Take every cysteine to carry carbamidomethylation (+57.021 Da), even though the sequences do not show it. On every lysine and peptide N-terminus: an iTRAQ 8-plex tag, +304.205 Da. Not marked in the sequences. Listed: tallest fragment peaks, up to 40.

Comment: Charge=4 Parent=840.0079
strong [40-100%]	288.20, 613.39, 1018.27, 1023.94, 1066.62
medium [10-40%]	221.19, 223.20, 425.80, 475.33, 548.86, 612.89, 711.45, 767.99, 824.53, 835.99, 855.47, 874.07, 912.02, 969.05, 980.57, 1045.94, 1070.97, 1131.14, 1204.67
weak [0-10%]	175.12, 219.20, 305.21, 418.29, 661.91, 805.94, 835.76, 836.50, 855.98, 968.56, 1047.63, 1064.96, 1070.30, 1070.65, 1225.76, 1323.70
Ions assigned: 175.12 (y1 +R); 288.20 (y2 +I); 805.94 (y11(2+)); 855.47 (y12(2+) +V); 912.02 (y13(2+) +I); 968.56 (y14(2+) +L); 1066.62 (y16(2+) +PV); 1131.14 (y17(2+) +E); 1204.67 (y18(2+) +F); 980.57 (y20(3+) +KV); 418.29 (b1 +L); 425.80 (b2(2+) +K); 475.33 (b3(2+) +V); 548.86 (b4(2+) +F); 1225.76 (b5 +E); 613.39 (b5(2+)); 661.91 (b6(2+) +P); 711.45 (b7(2+) +V); 767.99 (b8(2+) +L); 824.53 (b9(2+) +I); 874.07 (b10(2+) +V); 1023.94 (b19(3+)); 835.76 (prec-NH3(4+))
What it could be:
1) LKVFEPVLIVGQEKFSNIDIR (prob. 99%)
Monoisotopic mass: 3356.0000 Da | Precursor error: +0.8 ppm | Explained intensity: 71% | Bonds covered: 12 of 20 | Protein: 40S ribosomal protein S16 (PHATRDRAFT_17519, B7FPK3) | Protein's organism: Phaeodactylum tricornutum

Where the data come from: The sample originates from Phaeodactylum tricornutum. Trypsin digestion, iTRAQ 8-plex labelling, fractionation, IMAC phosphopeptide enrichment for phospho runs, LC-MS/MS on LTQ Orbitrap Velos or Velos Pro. Sample conditions: material: cells. Enzyme: trypsin. The spectra were recorded on LTQ Orbitrap Velos.